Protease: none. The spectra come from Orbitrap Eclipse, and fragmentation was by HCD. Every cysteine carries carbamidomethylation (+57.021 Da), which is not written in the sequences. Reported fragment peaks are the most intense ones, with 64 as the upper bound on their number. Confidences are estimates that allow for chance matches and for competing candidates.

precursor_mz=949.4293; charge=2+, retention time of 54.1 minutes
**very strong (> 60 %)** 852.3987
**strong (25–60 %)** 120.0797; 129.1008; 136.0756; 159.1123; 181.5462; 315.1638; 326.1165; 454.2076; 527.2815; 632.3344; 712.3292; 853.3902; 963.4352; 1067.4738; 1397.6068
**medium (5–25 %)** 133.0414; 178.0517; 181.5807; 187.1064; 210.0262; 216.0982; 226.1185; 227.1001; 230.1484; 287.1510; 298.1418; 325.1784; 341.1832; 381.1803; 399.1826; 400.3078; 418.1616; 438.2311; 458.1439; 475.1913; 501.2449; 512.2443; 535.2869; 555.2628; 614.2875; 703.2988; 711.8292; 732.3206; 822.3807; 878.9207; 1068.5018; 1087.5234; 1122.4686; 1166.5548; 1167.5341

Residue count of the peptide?
It has 16 residues.

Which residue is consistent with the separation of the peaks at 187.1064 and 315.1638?
Between the peaks lies a gap of 128.0574, matching glutamine (Q), for which the residue mass is 128.0586.

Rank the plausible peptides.
SVQWCAVSQPEATKCF 99%

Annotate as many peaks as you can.
imm(F) = 120.08, imm(C(cam)) = 133.04, a2 = 159.11, b2 = 187.11, internal SQ = 216.10, internal QP = 226.12, internal PE = 227.10, internal TK = 230.15, b3-NH3 = 298.14, b3 = 315.16, y2 = 326.12, y3 = 454.21, b4 = 501.24, internal PEATK = 527.28, y4 = 555.26, b6 = 732.32, y7 = 852.40, y8-NH3 = 963.44, y9 = 1067.47, y10 = 1166.55, y12 = 1397.61

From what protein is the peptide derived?
Lactotransferrin (LTF, P02788), residues 24 to 39.